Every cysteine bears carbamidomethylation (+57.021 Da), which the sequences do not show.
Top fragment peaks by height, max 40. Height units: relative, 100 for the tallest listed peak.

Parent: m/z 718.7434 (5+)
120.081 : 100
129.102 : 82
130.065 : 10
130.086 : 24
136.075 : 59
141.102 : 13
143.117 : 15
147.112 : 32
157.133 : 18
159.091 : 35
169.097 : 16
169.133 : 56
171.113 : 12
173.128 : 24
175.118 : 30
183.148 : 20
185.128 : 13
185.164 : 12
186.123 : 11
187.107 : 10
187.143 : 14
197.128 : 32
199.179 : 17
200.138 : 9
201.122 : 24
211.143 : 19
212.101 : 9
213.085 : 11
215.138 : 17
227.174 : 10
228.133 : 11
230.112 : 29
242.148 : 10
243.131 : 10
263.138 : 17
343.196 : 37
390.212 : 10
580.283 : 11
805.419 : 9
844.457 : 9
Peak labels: 147.11 is y1 +K, 390.21 is y3 +GW, 805.42 is y8, 186.12 is b2 +GK, 580.28 is b5 +EQH, 129.10 is y1-H2O, 130.09 is y1-NH3, 169.10 is b2-NH3, 242.15 is internal-IAG, 120.08 is Imm-F, 159.09 is Imm-W
ID: GKEQHVTVPVSAFDEDKFENGHAFDGSSIAGWK - 0.60
Neutral mass: 3588.681 Da

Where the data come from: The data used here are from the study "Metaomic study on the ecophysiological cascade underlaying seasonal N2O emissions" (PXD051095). Sample details: organism: wastewater treatment plant microbial community; extract: total protein, tryptic peptides. Protease: trypsin. Fragmentation was carried out by HCD, with Q Exactive Plus as the instrument.